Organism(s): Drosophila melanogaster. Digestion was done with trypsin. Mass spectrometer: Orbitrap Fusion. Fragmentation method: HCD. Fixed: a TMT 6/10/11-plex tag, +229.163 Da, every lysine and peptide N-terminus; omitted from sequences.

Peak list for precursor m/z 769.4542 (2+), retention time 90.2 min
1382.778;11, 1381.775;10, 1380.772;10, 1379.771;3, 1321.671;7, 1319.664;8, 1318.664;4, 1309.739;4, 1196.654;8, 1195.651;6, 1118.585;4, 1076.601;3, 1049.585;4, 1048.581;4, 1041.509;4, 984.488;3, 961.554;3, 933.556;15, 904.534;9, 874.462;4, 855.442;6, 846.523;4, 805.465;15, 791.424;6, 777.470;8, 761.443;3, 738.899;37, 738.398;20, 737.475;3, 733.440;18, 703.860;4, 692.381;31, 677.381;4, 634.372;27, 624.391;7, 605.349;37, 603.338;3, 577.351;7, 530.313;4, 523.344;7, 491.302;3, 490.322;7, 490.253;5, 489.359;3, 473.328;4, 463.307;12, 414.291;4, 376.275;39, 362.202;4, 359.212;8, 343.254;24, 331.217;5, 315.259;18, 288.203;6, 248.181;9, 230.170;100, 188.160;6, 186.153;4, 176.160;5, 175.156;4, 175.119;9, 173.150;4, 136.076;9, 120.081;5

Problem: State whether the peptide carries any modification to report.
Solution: Negative.

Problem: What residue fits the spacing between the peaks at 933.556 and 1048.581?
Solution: With a residue mass of 115.027, aspartate (D) matches the gap of 115.025.

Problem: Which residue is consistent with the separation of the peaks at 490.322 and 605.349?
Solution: For a gap of 115.027, the match is aspartate (D), with residue mass 115.027.

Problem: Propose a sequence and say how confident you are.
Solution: LFDSIVGNSK (firm, 99%)

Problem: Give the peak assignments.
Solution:
376.275,y1
463.307,y2
577.351,y3
634.372,y4
733.440,y5
846.523,y6
933.556,y7
1048.581,y8
1195.651,y9
343.254,b1
490.322,b2
605.349,b3
692.381,b4
805.465,b5
904.534,b6
961.554,b7
315.259,a1
777.470,a5
120.081,imm. F
230.170,intact tag
1049.585,y8 13C
1196.654,y9 13C

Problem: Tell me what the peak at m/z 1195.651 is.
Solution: The peak at m/z 1195.651 is the ion y9, which here means the last 9 residues (FDSIVGNSK), charge 1+.

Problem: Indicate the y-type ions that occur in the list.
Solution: y1, y2, y3, y4, y5, y6, y7, y8 and y9.

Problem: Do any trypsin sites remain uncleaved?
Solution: No site was missed.